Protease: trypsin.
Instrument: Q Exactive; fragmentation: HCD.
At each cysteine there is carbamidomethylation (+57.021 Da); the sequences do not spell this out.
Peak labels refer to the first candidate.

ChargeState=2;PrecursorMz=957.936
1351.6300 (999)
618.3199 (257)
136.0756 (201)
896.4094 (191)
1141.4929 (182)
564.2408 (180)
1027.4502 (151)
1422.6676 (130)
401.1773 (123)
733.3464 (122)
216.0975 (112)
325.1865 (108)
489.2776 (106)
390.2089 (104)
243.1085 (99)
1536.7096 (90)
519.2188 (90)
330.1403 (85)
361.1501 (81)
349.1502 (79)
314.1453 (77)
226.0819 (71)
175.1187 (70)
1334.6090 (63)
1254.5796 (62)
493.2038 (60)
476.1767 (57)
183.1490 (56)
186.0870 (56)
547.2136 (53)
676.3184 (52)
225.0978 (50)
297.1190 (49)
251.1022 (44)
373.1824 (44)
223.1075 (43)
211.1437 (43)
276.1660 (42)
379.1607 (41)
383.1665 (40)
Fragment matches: 1351.6300 is y11+ | 618.3199 is y5+ | 136.0756 is imm. Y | 896.4094 is y7+ | 1141.4929 is y9+ | 564.2408 is b5+ | 1027.4502 is y8+ | 1422.6676 is y12+ | 401.1773 is SQNA internal | 733.3464 is y6+ | 216.0975 is SQ internal | 325.1865 is PLN internal | 489.2776 is y4+ | 390.2089 is y3+ | 243.1085 is QN internal | 1536.7096 is y13+ | 330.1403 is SQN internal | 361.1501 is b3-H2O+ | 314.1453 is QNA internal | 175.1187 is y1+ | 1334.6090 is y11-NH3+ | 1254.5796 is y10+ | 493.2038 is b4+ | 476.1767 is b4-NH3+ | 183.1490 is PL-CO internal | 186.0870 is NA internal | 547.2136 is b5-NH3+ | 676.3184 is y11++ | 251.1022 is b2+ | 373.1824 is y3-NH3+ | 223.1075 is a2+ | 211.1437 is PL internal | 276.1660 is y2+ | 379.1607 is b3+
Rank 1: YSQNAPLNMYDEVNTR [0.99]
Modifications: none | Chemical formula: C81H123N23O29S | Intensity explained: 92% | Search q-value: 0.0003 | Observed mass: 1913.857 Da | Order not shown by the fragments: Y1-S2